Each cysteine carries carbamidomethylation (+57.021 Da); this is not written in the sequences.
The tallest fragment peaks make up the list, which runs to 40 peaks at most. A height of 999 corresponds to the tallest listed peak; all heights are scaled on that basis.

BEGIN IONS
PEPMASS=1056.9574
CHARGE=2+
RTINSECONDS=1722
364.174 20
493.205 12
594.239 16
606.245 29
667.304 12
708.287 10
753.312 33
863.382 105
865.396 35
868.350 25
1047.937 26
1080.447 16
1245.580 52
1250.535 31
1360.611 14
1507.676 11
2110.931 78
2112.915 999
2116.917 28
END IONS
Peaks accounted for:
- y4, 493.205
- b5, 606.245
- b6, 753.312
- y8, 863.382
- b7, 868.350
- parent-H2O(2+), 1047.937
- b9, 1080.447
- y12, 1245.580
- b11, 1250.535
- y13, 1360.611
- y14, 1507.676
- parent, 2112.915
Top candidate: GEQQYFDPDGIPTATEGCK
ID confidence: very likely
Molecular formula: C90H133N23O34S | Backbone bonds with an ion: 6 of 18 | From protein: Mitochondrial genome maintenance protein MGM101 (PDIGIT_LOCUS13594, A0A9W4UP98)

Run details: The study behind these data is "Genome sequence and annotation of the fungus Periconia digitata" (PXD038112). The material is from Periconia digitata. Sample details: strain: Y3 (CNCM I-4278); material: mycelium. For digestion, trypsin was used. Instrument | timsTOF Pro.